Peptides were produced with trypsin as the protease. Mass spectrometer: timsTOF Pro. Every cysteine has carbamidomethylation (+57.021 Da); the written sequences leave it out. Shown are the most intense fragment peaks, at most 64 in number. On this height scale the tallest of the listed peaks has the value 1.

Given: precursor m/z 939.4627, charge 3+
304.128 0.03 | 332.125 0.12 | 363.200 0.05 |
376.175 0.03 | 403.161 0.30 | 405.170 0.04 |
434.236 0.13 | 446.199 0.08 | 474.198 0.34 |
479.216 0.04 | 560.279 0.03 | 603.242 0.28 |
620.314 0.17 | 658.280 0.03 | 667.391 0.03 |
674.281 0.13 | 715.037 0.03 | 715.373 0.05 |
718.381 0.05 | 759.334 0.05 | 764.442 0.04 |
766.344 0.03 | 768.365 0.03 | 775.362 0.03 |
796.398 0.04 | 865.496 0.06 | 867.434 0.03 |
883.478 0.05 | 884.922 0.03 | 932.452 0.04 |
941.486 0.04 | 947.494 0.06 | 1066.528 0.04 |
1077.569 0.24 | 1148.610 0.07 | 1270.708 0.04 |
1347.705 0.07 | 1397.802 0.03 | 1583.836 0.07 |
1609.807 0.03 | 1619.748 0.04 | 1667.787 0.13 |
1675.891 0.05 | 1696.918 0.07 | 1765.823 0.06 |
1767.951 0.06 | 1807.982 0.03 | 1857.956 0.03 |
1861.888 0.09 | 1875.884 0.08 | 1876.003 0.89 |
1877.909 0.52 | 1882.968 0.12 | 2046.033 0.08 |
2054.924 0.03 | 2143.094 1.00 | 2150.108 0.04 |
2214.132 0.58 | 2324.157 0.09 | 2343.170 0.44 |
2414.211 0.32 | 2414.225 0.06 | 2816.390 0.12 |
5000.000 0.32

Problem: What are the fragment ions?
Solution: 667.39 = y5, 764.44 = y6 +P, 865.50 = y7 +T, 1077.57 = y9 +PD, 1148.61 = y10 +A, 1347.71 = y13 +GAA, 1583.84 = y15 +HV, 1696.92 = y16 +I, 1767.95 = y17 +A, 1882.97 = y18 +D, 2046.03 = y19 +Y, 2143.09 = y20 +P, 2214.13 = y21 +A, 2343.17 = y22 +E, 2414.21 = y23 +A, 332.13 = b3 +[Gln->pyro-Glu]-QGY, 403.16 = b4 +A, 474.20 = b5 +A, 603.24 = b6 +E, 674.28 = b7 +A, 715.37 = y14-17(2+), 304.13 = a3

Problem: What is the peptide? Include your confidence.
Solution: [Gln->pyro-Glu]-QGYAAEAPYDAIHVGAAAPDTPHELIR (high, 99%)